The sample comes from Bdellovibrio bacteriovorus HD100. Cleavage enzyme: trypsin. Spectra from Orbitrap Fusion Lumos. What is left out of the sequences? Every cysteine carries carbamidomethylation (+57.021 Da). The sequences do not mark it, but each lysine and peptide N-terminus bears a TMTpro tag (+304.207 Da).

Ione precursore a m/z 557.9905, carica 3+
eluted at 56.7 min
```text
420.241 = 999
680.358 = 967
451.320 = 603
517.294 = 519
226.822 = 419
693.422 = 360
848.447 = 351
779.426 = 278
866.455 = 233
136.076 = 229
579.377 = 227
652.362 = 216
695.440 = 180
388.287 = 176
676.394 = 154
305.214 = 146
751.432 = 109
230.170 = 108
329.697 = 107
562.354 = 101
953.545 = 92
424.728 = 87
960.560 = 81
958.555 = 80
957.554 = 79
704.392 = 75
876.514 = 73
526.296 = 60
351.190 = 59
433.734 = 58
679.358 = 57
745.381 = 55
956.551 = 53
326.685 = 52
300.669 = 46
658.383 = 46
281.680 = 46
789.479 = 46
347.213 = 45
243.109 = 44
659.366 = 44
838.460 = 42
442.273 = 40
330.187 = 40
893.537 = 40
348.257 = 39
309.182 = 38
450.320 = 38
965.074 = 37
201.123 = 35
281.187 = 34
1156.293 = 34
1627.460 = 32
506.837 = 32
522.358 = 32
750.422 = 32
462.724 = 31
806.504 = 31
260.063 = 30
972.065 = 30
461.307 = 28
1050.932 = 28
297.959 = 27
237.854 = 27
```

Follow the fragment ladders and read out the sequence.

For precursor m/z 557.9905 and charge 3+: neutral mass 1670.950 Da.

y ions: C-terminus first, starting mass water plus a proton (19.018):
y1 451.320: +432.302 = K(+304.21)
y2 579.377: +128.057 = Q
y3 693.422: +114.045 = N
y4 806.504: +113.082 = L/I
y5 893.537: +87.033 = S
The whole peptide (MH+) lies 778.42 above the last y ion, matching a gap that this step does not resolve

b ladder from the N-terminus, baseline proton = 1.007:
b1 420.241: +419.234 = D with the terminal +304.21
b2 517.294: +97.053 = P
b3 680.358: +163.064 = Y
b4 779.426: +99.068 = V
b5 866.455: +87.029 = S

Result: DPYVSINQK, 1670.949 Da (calculated). The masses do not tell L from I, so that choice is not read from the ladders.

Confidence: 99%
Ions assigned:
- 136.076: imm(Y)
- 201.123: internal-SI
- 243.109: internal-NQ
- 281.680: y2-NH3²⁺
- 305.214: cleaved tag
- 347.213: y3²⁺
- 420.241: b1
- 451.320: y1
- 517.294: b2
- 562.354: y2-NH3
- 579.377: y2
- 652.362: a3
- 676.394: y3-NH3
- 680.358: b3
- 693.422: y3
- 751.432: a4
- 779.426: b4
- 789.479: y4-NH3
- 806.504: y4
- 838.460: a5
- 848.447: b5-H2O
- 866.455: b5
- 876.514: y5-NH3
- 893.537: y5